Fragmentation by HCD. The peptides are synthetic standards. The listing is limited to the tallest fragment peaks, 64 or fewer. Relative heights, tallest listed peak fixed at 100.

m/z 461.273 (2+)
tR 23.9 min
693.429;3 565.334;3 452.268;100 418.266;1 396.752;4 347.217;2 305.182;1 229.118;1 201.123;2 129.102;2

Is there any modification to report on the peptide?
No reportable modification.

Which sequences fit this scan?
1. EVKFITGK [99%]

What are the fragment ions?
452.268 → precursor-H2O++
396.752 → y7++
693.429 → y6+
565.334 → y5+
129.102 → y1-H2O+
201.123 → a2+
347.217 → y6++
418.266 → y4+
305.182 → y3+
229.118 → b2+